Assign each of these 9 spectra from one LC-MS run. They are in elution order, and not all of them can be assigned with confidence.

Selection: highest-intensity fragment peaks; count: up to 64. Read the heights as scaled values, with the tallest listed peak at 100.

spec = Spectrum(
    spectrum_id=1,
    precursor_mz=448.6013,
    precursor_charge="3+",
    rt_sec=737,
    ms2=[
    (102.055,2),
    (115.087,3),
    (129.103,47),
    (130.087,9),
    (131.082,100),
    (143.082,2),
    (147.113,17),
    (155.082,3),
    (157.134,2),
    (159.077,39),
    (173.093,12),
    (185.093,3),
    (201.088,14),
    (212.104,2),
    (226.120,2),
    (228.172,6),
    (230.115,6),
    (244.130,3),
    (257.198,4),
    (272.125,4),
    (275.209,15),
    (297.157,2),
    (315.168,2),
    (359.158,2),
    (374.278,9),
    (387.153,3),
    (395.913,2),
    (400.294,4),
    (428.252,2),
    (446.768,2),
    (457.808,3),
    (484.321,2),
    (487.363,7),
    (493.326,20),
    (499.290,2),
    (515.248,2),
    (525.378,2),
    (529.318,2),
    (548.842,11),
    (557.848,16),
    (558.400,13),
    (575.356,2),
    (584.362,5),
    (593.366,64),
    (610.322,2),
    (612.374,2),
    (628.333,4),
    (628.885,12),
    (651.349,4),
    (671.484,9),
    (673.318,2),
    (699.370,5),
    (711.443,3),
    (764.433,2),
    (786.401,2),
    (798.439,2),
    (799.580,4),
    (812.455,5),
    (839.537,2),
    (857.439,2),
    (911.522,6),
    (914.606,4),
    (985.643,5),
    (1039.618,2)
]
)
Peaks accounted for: 147.113 is y1 +K, 275.209 is y2 +K, 374.278 is y3 +V, 487.363 is y4 +I, 558.400 is y5 +A, 671.484 is y6 +L, 799.580 is y7 +K, 400.294 is y7++, 914.606 is y8 +D, 457.808 is y8++, 985.643 is y9 +A, 493.326 is y9++, 557.848 is y10++ +E, 593.366 is y11++ +A, 395.913 is y11+++, 628.885 is y12++ +A, 159.077 is b2 +SA, 230.115 is b3 +A, 359.158 is b4 +E, 673.318 is b7 +ADK, 786.401 is b8 +L, 857.439 is b9 +A, 129.103 is y1-H2O, 130.087 is y1-NH3, 257.198 is y2-H2O, 484.321 is y9-H2O++, 548.842 is y10-H2O++, 584.362 is y11-H2O++, 212.104 is b3-H2O, 131.082 is a2, 115.087 is int. AA-CO, 143.082 is int. AA, 173.093 is int. AE-CO, 201.088 is int. AE, 228.172 is int. VK, 244.130 is int. DK, 272.125 is int. AAE, 315.168 is int. ADK, 387.153 is int. AEAD, 428.252 is int. ADKL, 102.055 is imm(E)
Rank 1: SAAEADKLAIVKK (confidence 99%)
PTMs: none | Matched intensity: 89% | Observed mass: 1342.782 Da

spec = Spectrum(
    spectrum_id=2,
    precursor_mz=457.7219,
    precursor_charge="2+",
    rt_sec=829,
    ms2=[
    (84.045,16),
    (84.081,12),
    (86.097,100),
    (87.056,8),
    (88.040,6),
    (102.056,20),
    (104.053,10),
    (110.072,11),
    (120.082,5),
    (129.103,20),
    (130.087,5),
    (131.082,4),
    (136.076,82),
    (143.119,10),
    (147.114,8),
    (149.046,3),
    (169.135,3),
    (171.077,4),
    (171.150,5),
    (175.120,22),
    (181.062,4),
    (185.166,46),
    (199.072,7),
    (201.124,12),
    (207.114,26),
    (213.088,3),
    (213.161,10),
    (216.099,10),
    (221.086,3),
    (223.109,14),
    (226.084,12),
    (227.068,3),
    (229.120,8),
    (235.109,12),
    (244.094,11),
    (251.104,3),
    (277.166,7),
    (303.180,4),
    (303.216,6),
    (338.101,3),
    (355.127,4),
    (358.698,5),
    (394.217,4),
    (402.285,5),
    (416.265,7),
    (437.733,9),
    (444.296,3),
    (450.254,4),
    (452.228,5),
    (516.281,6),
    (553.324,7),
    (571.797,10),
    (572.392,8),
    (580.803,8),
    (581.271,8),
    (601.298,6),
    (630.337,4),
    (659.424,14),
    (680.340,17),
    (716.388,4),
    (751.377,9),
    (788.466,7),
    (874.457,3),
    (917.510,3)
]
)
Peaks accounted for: 175.120 is y1 +R, 452.228 is y3 +NY, 581.271 is y4 +E, 680.340 is y5 +V, 751.377 is y6 +A, 235.109 is b2 +YA, 207.114 is a2, 84.045 is imm(E-H2O), 87.056 is imm(N), 102.056 is imm(E), 136.076 is imm(Y)
Rank 1: YAVENYR (confidence 95%)
PTMs: none | Matched intensity: 31% | Observed mass: 913.429 Da
Looks chimeric with: IVENEESGLVKR, 3+, precursor 458.25. Ions: 213.161 is b2, 303.216 is y2, 402.285 is y3, 572.392 is y5, 659.424 is y6, 788.466 is y7, 917.510 is y8

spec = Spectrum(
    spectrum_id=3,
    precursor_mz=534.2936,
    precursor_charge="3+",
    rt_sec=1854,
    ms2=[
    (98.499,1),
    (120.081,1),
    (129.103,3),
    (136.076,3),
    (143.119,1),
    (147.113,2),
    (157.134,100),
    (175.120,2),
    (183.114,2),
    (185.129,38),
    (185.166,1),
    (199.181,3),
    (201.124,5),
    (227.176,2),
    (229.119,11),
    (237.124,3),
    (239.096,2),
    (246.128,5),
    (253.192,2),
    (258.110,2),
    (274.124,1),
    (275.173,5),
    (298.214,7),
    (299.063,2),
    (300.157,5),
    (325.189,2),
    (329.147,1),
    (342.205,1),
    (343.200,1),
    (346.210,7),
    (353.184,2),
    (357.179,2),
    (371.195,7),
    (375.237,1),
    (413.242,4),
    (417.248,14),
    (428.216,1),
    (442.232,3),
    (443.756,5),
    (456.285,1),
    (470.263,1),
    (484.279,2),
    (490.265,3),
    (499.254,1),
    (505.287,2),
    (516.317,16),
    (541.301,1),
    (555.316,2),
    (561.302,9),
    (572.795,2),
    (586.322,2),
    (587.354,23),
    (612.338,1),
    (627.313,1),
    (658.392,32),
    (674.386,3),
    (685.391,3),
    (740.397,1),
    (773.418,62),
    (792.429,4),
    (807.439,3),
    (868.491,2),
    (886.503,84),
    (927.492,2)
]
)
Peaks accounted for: no assignments
Rank 1: no reliable match
Observed mass: 1599.859 Da

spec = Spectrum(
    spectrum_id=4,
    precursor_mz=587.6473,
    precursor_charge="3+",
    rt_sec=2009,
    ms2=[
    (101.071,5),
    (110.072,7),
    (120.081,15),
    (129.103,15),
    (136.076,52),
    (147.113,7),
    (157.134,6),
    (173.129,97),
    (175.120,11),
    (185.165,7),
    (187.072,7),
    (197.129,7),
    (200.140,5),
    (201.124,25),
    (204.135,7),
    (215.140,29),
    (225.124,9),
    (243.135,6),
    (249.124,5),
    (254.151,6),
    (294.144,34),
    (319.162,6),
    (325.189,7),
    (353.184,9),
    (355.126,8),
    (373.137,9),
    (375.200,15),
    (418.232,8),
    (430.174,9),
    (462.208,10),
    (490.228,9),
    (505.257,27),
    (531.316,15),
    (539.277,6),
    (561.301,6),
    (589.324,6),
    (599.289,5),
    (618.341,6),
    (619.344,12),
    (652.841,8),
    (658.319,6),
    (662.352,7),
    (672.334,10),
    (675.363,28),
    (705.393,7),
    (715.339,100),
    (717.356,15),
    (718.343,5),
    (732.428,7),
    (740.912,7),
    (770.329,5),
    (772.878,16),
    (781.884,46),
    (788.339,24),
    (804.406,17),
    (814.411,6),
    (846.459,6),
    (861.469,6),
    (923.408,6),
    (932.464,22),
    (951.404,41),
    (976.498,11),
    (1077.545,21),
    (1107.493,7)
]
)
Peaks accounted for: 147.113 is y1 +K, 204.135 is y2 +G, 319.162 is y3 +D, 418.232 is y4 +V, 531.316 is y5 +I, 846.459 is y8 +DSI, 129.103 is y1-H2O, 157.134 is a2
Rank 1: LADKVSATEDSIIVDGK (confidence 90%)
PTMs: none | Matched intensity: 7% | Observed mass: 1759.920 Da
Looks chimeric with: ELGAEGIGLC[Carbamidomethyl]R, 2+, precursor 587.80. Ions: 175.120 is y1, 243.135 is b2, 505.257 is y4, 618.341 is y5, 675.363 is y6, 804.406 is y7, 932.464 is y9

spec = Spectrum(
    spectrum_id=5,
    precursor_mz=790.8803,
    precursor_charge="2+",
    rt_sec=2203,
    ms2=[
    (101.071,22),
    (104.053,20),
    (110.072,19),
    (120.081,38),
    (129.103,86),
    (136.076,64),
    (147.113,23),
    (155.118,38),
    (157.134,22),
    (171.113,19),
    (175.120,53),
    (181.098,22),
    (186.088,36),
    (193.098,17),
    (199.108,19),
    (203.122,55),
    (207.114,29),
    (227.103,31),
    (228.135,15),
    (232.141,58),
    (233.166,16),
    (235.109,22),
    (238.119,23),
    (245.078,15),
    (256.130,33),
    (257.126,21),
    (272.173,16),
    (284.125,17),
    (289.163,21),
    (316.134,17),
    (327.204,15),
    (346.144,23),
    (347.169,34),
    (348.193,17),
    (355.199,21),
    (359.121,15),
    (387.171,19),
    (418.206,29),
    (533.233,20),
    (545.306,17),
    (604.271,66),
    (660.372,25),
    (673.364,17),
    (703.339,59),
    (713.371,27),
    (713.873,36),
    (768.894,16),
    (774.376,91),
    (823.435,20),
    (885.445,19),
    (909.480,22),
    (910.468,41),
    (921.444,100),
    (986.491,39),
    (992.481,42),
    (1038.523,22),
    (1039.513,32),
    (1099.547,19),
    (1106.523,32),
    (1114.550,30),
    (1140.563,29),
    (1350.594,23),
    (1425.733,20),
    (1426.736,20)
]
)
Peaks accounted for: 175.120 is y1 +R, 232.141 is y2 +G, 909.480 is y8, 1038.523 is y9 +E, 703.339 is y13-NH3++, 136.076 is imm(Y)
Rank 1: TGGPETESYSLLNGR (confidence 90%)
PTMs: none | Matched intensity: 14% | Observed mass: 1579.746 Da
Looks chimeric with: VMDENAFAVADENR, 2+, precursor 790.85. Ions: 289.163 is y2, 346.144 is b3, 418.206 is y3, 533.233 is y4, 604.271 is y5, 774.376 is y7, 921.444 is y8, 992.481 is y9, 1106.523 is y10, 1350.594 is y12

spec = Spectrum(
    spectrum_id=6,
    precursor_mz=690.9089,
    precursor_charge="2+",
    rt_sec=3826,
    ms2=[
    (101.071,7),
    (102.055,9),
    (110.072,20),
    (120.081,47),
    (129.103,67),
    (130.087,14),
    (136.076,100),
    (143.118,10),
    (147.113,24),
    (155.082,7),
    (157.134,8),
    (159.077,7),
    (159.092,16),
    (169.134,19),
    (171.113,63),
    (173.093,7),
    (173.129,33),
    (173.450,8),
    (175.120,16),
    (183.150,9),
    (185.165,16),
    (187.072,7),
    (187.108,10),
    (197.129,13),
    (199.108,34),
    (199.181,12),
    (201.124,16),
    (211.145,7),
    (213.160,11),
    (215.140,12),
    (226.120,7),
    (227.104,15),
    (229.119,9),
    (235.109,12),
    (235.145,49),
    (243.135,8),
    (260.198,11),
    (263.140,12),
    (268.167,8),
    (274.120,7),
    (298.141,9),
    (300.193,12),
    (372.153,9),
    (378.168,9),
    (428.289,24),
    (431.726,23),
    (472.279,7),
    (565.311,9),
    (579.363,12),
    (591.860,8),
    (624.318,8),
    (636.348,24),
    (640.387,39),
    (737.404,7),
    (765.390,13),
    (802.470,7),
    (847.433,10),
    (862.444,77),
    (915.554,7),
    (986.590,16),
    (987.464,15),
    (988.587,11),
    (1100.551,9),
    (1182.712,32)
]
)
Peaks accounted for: 147.113 is y1 +K, 802.470 is y7, 915.554 is y8 +I, 986.590 is y9 +A, 1182.712 is y11 +PV, 591.860 is y11++, 640.387 is y12++ +P, 199.108 is b2 +TP, 129.103 is y1-H2O, 130.087 is y1-NH3, 171.113 is a2, 268.167 is a3, 101.071 is imm(Q), 102.055 is imm(E)
Rank 1: TPPVAIQLLEATK (confidence 99%)
PTMs: none | Matched intensity: 29% | Observed mass: 1379.803 Da

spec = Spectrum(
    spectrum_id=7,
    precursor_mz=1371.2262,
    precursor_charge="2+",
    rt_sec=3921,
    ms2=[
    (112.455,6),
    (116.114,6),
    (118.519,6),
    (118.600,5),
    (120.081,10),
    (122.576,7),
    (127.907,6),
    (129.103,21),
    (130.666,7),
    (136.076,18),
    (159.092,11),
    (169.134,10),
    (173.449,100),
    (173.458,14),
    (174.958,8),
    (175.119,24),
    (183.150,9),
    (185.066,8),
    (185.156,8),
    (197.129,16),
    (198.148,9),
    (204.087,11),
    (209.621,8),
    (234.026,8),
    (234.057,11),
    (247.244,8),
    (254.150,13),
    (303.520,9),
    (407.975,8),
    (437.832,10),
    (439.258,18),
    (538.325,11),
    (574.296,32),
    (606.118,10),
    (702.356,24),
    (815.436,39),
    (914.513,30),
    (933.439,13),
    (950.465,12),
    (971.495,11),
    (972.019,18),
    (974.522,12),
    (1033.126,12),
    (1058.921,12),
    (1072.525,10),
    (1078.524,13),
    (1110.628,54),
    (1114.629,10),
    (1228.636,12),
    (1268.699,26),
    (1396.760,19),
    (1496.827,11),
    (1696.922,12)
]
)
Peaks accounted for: 175.119 is y1 +R, 574.296 is y5, 702.356 is y6 +Q, 815.436 is y7 +L, 914.513 is y8 +V, 1110.628 is y10 +PV, 1268.699 is y12 +GT, 1396.760 is y13 +Q, 974.522 is b9, 254.150 is b3-H2O, 439.258 is int. PVLE, 136.076 is imm(Y)
Rank 1: VTATPVLEYAGGSVQGTPVVLQGENVR (confidence 90%)
PTMs: none | Matched intensity: 38% | Observed mass: 2740.438 Da

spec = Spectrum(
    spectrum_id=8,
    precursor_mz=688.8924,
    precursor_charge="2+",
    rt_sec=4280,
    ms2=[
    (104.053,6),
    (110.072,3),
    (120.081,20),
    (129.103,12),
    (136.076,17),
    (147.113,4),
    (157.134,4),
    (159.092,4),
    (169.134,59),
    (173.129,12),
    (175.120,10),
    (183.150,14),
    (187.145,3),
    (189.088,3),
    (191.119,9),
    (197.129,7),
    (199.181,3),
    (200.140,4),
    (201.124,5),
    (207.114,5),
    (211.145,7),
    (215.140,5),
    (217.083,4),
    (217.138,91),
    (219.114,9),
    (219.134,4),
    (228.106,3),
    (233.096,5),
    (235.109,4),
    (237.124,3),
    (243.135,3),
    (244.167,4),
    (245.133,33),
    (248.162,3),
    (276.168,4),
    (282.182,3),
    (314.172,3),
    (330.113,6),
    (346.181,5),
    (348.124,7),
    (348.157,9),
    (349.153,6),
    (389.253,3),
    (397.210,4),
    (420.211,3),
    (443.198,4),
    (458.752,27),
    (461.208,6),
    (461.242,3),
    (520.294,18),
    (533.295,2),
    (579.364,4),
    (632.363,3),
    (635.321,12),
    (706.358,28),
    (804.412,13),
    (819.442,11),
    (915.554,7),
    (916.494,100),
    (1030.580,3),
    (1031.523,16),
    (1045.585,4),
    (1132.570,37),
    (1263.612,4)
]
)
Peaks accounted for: 147.113 is y1 +K, 915.554 is y9, 235.109 is b2 +YA, 349.153 is b3 +N, 129.103 is y1-H2O, 207.114 is a2, 136.076 is imm(Y)
Rank 1: YANIGDIIVATVK (confidence 90%)
PTMs: none | Matched intensity: 8% | Observed mass: 1375.770 Da
Looks chimeric with: IMTDPIADMLTR, 2+, precursor 688.85. Ions: 175.120 is y1, 245.133 is b2, 276.168 is y2, 346.181 is b3, 389.253 is y3, 461.208 is b4, 520.294 is y4, 635.321 is y5, 706.358 is y6, 819.442 is y7, 916.494 is y8, 1031.523 is y9, 1132.570 is y10, 1263.612 is y11

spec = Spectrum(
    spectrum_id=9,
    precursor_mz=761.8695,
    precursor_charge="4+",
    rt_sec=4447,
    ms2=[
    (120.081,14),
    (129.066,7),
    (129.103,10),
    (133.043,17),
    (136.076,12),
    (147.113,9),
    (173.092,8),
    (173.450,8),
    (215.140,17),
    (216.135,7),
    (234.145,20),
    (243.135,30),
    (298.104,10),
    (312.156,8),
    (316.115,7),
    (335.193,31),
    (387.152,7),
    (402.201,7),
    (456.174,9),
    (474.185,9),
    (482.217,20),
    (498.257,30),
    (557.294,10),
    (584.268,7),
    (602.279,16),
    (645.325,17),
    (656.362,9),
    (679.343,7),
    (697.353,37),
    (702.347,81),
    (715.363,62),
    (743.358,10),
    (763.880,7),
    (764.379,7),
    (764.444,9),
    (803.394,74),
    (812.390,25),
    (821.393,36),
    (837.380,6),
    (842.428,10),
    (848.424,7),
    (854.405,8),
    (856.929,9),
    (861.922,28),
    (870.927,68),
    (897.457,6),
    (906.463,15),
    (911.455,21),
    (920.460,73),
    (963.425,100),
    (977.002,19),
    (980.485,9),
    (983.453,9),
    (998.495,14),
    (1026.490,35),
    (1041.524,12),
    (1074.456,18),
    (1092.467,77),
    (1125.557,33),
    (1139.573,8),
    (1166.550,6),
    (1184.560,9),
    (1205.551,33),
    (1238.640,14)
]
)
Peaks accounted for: 147.113 is y1 +K, 234.145 is y2 +S, 335.193 is y3 +T, 498.257 is y4 +Y, 645.325 is y5 +F, 702.347 is y6 +G, 803.394 is y7 +T, 402.201 is y7++, 963.425 is y8 +C[Carbamidomethyl], 482.217 is y8++, 1092.467 is y9 +E, 1205.551 is y10 +L, 316.115 is b3 +EAD, 387.152 is b4 +A, 474.185 is b5 +S, 602.279 is b6 +K, 715.363 is b7 +L, 998.495 is b9 +PW, 1184.560 is b11 +GE, 763.880 is b14++ +KDV, 821.393 is b15++ +D, 870.927 is b16++ +V, 920.460 is b17++ +V, 977.002 is b18++ +L, 1041.524 is b19++ +E, 129.103 is y1-H2O, 216.135 is y2-H2O, 1074.456 is y9-H2O, 298.104 is b3-H2O, 456.174 is b5-H2O, 584.268 is b6-H2O, 697.353 is b7-H2O, 980.485 is b9-H2O, 1166.550 is b11-H2O, 812.390 is b15-H2O++, 861.922 is b16-H2O++, 911.455 is b17-H2O++, 173.092 is a2, 215.140 is int. LE-CO, 243.135 is int. LE, 120.081 is imm(F), 133.043 is imm(C(cam)), 136.076 is imm(Y), 764.379 is b14++ iso1
Rank 1: EADASKLPWGEKDVDVVLEC[Carbamidomethyl]TGFYTSK (confidence 99%)
PTMs: carbamidomethylation on C20 | Matched intensity: 83% | Observed mass: 3043.449 Da

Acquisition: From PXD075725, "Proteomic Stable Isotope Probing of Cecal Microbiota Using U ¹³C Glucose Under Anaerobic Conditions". Experimental condition: organism: mouse cecal microbiota; treatment: 100% U-13C glucose labelling; medium: deoxygenated M9 medium with 0.3 g/L sodium thioglycolate; setting: anaerobic incubation. Protease for the digest: trypsin. The measurements used Orbitrap Fusion Lumos as the mass spectrometer and HCD for fragmentation.